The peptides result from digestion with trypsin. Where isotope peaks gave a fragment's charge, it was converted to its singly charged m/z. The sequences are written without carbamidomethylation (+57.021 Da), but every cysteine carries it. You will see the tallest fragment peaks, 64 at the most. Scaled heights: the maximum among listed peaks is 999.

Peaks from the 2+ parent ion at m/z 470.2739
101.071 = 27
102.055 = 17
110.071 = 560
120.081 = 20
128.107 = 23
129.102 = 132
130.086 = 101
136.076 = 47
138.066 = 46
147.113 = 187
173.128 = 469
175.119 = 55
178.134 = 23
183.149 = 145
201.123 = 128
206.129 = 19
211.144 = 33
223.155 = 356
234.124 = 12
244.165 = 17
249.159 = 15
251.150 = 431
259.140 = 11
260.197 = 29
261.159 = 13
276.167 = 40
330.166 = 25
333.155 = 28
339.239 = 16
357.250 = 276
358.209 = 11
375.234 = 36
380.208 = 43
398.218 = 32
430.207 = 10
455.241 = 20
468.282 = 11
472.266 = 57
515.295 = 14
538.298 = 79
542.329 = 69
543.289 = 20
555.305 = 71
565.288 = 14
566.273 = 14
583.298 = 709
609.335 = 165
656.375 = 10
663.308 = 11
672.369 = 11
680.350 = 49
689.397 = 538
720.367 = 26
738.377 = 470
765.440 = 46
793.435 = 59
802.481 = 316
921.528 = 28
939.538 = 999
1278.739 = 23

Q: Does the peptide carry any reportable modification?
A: Modifications to report: none.

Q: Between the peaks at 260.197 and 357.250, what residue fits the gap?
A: A residue mass of 97.053, that of proline (P), matches the observed gap of 97.053.

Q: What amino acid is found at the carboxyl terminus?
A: Lysine, written K.

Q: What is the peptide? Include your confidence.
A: HLFGQPIK (99%)

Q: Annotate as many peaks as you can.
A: imm. Q = 101.07, imm. H = 110.07, imm. F = 120.08, y1-18 = 129.10, y1-17 = 130.09, y1 = 147.11, int(PI-28) = 183.15, int(PI) = 211.14, a2 = 223.16, b2 = 251.15, y2 = 260.20, int(LF) = 261.16, int(FGQ) = 333.16, y3-18 = 339.24, y3 = 357.25, b3-18 = 380.21, b3 = 398.22, int(FGQP) = 430.21, b4 = 455.24, y4-17 = 468.28, y5 = 542.33, a5 = 555.31, b5-18 = 565.29, b5-17 = 566.27, b5 = 583.30, y6-17 = 672.37, b6 = 680.35, y6 = 689.40, a7 = 765.44, b7 = 793.44, y7 = 802.48, precursor = 939.54

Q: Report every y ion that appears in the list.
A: y1, y2, y3, y5, y6 and y7.